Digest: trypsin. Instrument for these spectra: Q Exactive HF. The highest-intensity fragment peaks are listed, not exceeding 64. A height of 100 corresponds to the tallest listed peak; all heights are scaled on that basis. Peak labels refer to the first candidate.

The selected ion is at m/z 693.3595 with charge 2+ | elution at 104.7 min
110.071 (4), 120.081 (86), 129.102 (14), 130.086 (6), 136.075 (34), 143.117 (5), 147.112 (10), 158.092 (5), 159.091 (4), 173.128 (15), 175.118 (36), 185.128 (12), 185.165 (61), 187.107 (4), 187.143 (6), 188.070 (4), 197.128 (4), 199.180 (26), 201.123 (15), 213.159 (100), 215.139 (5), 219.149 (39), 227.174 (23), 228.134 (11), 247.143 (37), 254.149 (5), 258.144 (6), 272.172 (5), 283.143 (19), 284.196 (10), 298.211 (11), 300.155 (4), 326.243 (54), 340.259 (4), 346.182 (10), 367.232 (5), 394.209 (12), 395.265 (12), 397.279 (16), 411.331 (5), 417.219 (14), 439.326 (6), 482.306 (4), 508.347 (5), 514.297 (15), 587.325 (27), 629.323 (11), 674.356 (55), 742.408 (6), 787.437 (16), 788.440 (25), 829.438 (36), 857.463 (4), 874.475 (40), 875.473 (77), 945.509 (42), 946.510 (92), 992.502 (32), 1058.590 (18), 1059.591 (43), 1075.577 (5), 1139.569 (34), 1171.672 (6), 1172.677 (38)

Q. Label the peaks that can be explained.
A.
175.118  y1 +R
272.172  y2 +P
514.297  y4 +EL
629.323  y5 +D
742.408  y6 +I
829.438  y7 +S
992.502  y8 +Y
1139.569  y9 +F
247.143  b2 +VF
394.209  b3 +F
158.092  y1-NH3
219.149  a2
120.081  imm. F
136.075  imm. Y

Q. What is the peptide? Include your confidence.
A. VFFYSIDELPR (99%)